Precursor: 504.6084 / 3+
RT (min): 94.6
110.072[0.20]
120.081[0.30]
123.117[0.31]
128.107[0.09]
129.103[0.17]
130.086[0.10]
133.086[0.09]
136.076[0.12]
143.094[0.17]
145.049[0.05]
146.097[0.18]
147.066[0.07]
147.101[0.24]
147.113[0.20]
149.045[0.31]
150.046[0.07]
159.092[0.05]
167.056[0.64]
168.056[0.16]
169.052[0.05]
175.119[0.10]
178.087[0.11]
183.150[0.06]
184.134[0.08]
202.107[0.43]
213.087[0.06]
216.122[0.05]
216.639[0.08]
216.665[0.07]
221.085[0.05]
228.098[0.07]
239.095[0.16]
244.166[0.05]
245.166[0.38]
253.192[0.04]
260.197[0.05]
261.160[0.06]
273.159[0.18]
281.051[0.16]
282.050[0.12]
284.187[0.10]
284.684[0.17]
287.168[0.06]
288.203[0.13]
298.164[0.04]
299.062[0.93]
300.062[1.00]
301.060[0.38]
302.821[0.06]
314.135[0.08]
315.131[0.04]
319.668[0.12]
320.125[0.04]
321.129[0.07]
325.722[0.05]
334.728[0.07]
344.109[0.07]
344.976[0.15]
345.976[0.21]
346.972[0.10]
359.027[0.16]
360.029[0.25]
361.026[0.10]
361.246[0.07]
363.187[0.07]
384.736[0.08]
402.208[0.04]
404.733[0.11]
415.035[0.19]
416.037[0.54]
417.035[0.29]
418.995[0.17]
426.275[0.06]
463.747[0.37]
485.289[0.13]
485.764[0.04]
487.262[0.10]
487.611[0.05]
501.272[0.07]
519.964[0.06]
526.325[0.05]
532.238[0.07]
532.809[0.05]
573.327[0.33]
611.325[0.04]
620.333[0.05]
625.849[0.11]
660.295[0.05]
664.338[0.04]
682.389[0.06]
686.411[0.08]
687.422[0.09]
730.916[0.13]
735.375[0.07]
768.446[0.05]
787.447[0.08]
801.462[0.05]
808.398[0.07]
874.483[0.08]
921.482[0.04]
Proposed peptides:
1. [Delta:H(2)C(2)]-VFLDHSTLPDTLK: 70%
Observed mass: 1510.803 Da
Ion assignments:
  110.072 H immonium
  120.081 F immonium
  129.103 y(1)-H2O+
  130.086 y(1)-NH3+
  147.113 y(1)+
  245.166 a(2)+
  260.197 y(2)+
  273.159 b(2)+
  287.168 y(5)++
  319.668 b(5)++
  361.246 y(3)+
  363.187 b(6)++
  501.272 b(4)+
  573.327 y(5)+
  611.325 y(11)-H2O++
  620.333 y(11)++
  686.411 y(6)+
  787.447 y(7)+
  808.398 b(7)-H2O+
  874.483 y(8)+
  921.482 b(8)-H2O+

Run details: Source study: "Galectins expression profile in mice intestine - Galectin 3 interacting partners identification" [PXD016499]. The sample was taken from Mus musculus. Sample conditions: strain: C57BL/6; material: jejunum enterocytes. Digest: trypsin. Fragmentation by HCD.